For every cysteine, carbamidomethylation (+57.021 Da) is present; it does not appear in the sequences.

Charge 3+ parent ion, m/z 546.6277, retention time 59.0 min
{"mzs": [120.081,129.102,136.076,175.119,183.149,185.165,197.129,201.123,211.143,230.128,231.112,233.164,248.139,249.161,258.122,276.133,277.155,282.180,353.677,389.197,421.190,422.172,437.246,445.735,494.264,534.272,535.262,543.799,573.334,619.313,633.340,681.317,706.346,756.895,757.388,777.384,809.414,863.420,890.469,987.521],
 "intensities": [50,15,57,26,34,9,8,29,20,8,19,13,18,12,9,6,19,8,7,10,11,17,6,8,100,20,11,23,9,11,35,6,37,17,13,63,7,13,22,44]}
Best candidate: QFYLVPLASSNKDR (0.99)
PTMs: none
Elemental formula: C74H116N20O22
Theoretical neutral mass: 1636.8573 Da
Error: +2.4 ppm
Backbone bonds with an ion: 8 of 13
From protein: Phosrestin-1 (A0A7M7GE38)
Species: Nasonia vitripennis
Neutral mass: 1636.861 Da
Fragment annotation:
Imm-F 120.081
Imm-Y 136.076
y1 175.119
internal-PL-CO 183.149
internal-VP 197.129
internal-PL 211.143
a2 248.139
internal-YL-CO 249.161
b2-H2O 258.122
b2 276.133
internal-YL 277.155
internal-PLA 282.180
y6++ 353.677
y7++ 389.197
b3-H2O 421.190
b3-NH3 422.172
y8++ 445.735
y9++ 494.264
b4-H2O 534.272
y10++ 543.799
y5 619.313
b5-H2O 633.340
y6 706.346
y7 777.384
y8 890.469
y9 987.521

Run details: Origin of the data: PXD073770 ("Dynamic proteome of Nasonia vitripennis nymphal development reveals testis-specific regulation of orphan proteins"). The sample under study is from Nasonia vitripennis. Proteolysis: trypsin. For these measurements the instrument was Q Exactive HF.